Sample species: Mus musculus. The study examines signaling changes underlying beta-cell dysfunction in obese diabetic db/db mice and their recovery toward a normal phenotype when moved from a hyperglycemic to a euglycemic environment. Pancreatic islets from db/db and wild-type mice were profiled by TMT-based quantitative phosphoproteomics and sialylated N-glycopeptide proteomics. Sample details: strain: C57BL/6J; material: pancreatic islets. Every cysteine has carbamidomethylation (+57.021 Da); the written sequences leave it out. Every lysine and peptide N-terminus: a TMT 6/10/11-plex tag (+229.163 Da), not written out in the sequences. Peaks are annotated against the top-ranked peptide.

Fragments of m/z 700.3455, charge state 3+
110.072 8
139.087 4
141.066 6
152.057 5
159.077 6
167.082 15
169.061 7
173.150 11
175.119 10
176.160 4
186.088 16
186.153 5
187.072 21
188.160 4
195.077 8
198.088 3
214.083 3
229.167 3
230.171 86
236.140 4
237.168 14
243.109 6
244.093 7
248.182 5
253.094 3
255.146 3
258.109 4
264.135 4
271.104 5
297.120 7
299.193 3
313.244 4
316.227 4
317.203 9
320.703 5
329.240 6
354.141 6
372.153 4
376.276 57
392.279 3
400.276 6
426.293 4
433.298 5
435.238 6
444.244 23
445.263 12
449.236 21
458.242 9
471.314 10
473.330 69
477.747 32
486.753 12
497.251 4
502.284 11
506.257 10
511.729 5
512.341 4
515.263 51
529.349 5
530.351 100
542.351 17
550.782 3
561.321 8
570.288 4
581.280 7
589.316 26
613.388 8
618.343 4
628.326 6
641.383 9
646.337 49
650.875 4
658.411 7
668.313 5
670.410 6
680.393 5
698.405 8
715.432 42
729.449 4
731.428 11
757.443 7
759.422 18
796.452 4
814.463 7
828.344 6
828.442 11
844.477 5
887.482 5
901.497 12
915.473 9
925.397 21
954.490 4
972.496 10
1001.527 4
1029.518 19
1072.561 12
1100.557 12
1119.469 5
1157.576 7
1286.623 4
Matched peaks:
mz,ion
376.276,y1
473.330,y2
237.168,y2++
530.351,y3
658.411,y4
715.432,y5
844.477,y6
901.497,y7
317.203,b1
445.263,b2
502.284,b3
589.316,b4
646.337,b5
759.422,b6
512.341,y3-H2O
641.383,y4-NH3
698.405,y5-NH3
628.326,b5-H2O
828.442,b7-H3PO4
915.473,b8-H3PO4
1100.557,b11-H3PO4
1157.576,b12-H3PO4
1286.623,b13-H3PO4
561.321,a4
618.343,a5
731.428,a6
159.077,internal GE-CO
169.061,internal GE-H2O
186.088,internal QG
187.072,internal GE
243.109,internal GQG
244.093,internal GEG
258.109,internal AGE
372.153,internal GEGQ
230.171,intact tag
Ranking:
#1 SQGSGLS(+79.97)SGGAGEGQGPK	75%
#2 SQGSGLSS(+79.97)GGAGEGQGPK	20%
Same sequence; the site is what is uncertain.
Source protein: Bifunctional glutamate/proline--tRNA ligase (Eprs1, Q8CGC7); Position in protein: 992-1009; Measured neutral mass: 2098.015 Da